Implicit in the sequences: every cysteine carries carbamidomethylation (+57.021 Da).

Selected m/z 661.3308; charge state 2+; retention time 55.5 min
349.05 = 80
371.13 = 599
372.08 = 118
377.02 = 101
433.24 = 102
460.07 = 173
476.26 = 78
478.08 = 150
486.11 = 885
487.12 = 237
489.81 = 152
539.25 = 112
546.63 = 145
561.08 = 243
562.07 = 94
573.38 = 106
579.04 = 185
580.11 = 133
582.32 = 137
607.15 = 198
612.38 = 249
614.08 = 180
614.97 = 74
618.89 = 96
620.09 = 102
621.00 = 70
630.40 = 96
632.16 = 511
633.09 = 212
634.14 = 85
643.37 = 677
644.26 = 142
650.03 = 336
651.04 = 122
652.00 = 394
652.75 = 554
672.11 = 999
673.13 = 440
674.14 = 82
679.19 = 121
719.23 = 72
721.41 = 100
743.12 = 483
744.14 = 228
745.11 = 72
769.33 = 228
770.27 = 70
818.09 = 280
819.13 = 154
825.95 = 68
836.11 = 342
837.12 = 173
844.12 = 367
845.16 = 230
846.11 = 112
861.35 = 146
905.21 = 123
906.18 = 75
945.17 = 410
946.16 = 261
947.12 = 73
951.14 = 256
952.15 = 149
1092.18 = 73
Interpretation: GTAFTTAWDPVR
Certainty: firm
Modifications: none; Calculated monoisotopic mass: 1320.6463 Da; Matched intensity: 61%; Neutral mass: 1320.647 Da
Fragment assignments:
349.05 = 80 "a4+"
371.13 = 599 "y3+"
372.08 = 118 "?"
377.02 = 101 "b4+"
433.24 = 102 "?"
460.07 = 173 "b5-H2O+"
476.26 = 78 "?"
478.08 = 150 "b5+"
486.11 = 885 "y4+"
487.12 = 237 "y4+ isotope"
489.81 = 152 "?"
539.25 = 112 "?"
546.63 = 145 "y9++"
561.08 = 243 "b6-H2O+"
562.07 = 94 "b6-H2O+ isotope"
573.38 = 106 "?"
579.04 = 185 "b6+"
580.11 = 133 "?"
582.32 = 137 "?"
607.15 = 198 "?"
612.38 = 249 "?"
614.08 = 180 "?"
614.97 = 74 "?"
618.89 = 96 "?"
620.09 = 102 "?"
621.00 = 70 "?"
630.40 = 96 "?"
632.16 = 511 "?"
633.09 = 212 "?"
634.14 = 85 "?"
643.37 = 677 "?"
644.26 = 142 "?"
650.03 = 336 "b7+"
651.04 = 122 "b7+ isotope"
652.00 = 394 "parent-H2O++"
652.75 = 554 "?"
672.11 = 999 "y5+"
673.13 = 440 "y5+ isotope"
674.14 = 82 "?"
679.19 = 121 "?"
719.23 = 72 "?"
721.41 = 100 "?"
743.12 = 483 "y6+"
744.14 = 228 "y6+ isotope"
745.11 = 72 "?"
769.33 = 228 "?"
770.27 = 70 "?"
818.09 = 280 "b8-H2O+"
819.13 = 154 "b8-H2O+ isotope"
825.95 = 68 "?"
836.11 = 342 "b8+"
837.12 = 173 "b8+ isotope"
844.12 = 367 "y7+"
845.16 = 230 "y7+ isotope"
846.11 = 112 "?"
861.35 = 146 "?"
905.21 = 123 "?"
906.18 = 75 "?"
945.17 = 410 "y8+"
946.16 = 261 "y8+ isotope"
947.12 = 73 "?"
951.14 = 256 "b9+"
952.15 = 149 "b9+ isotope"
1092.18 = 73 "y9+"

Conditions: The protease used was trypsin. Fragmented using CID. Low-resolution MS/MS; allow 0.5 m/z on fragment masses.